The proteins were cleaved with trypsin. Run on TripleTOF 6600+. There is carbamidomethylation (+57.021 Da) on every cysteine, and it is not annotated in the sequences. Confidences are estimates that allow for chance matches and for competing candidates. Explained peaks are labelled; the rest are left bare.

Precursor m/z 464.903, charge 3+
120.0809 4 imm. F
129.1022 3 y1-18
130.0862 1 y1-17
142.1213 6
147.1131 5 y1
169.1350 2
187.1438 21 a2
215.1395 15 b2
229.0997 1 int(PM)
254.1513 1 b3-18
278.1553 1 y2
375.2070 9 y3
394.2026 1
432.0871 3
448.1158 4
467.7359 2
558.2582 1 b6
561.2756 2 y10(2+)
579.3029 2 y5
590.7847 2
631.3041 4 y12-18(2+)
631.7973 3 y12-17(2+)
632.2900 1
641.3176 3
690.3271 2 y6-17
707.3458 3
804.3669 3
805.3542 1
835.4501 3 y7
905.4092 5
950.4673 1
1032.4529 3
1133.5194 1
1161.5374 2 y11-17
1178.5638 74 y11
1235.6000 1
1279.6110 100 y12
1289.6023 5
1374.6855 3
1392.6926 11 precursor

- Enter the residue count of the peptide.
  It contains 13 residues.

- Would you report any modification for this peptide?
  No, none to report.

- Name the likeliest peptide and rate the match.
  ITGGNDKQGFPMK (0.99)

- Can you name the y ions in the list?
  y1, y2, y3, y5, y7, y10, y11 and y12.

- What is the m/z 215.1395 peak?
  Identity of m/z 215.1395: b2 - the first 2 residues (IT), charge 1+.